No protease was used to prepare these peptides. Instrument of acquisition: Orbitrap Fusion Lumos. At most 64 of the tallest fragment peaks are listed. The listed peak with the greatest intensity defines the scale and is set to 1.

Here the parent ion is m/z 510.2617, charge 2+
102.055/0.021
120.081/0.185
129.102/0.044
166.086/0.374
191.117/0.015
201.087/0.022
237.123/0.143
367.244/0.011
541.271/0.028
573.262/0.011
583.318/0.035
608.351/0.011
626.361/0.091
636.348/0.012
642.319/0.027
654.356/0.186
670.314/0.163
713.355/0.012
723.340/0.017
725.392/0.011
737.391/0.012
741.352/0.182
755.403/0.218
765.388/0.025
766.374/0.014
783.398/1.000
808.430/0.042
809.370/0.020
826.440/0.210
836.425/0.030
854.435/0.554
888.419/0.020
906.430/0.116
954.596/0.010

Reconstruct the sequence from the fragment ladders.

The precursor sits at m/z 510.2617 with charge 2+, so the neutral mass is 1018.509 Da.

Reading the y ions from the C-terminus, with water plus a proton (19.018) as the start:
y1 166.086: +147.068 = F
y2 237.123: +71.037 = A
y? 809.370: +572.247 = a gap, left open
y? 906.430: +97.060 = P
Last y -> MH+ (whole peptide): 113.09 = L/I

Starting from a proton (1.007), the b series reads from the N-terminus:
b? 367.244: +366.237 = a gap, left open
b? 583.318: +216.074 = a gap consistent with D + T, or E + S
b? 654.356: +71.038 = A
b? 783.398: +129.042 = E
b? 854.435: +71.037 = A
Final b -> MH+ less water: 147.07 = F

b 367.244 plus y 809.370 differs from the neutral mass plus two protons by 156.09 = R

That gives LPR[216.074]AEAF; these steps do not settle the rest. Each L may be isoleucine.

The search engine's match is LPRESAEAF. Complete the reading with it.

216.074 Da is ES, whose residues add up to 216.075.
Peptide mass: 1018.508 Da (calculated).

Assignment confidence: 99%
Annotated peaks: 102.06 is imm. E, 120.08 is imm. F, 166.09 is y1, 201.09 is int(AE), 237.12 is y2, 367.24 is b3, 541.27 is int(PRESA), 583.32 is b5, 626.36 is a6, 636.35 is b6-H2O, 654.36 is b6, 670.31 is int(PRESAE), 755.40 is a7, 765.39 is b7-H2O, 766.37 is b7-NH3, 783.40 is b7, 809.37 is y7, 826.44 is a8, 836.43 is b8-H2O, 854.44 is b8, 888.42 is y8-H2O, 906.43 is y8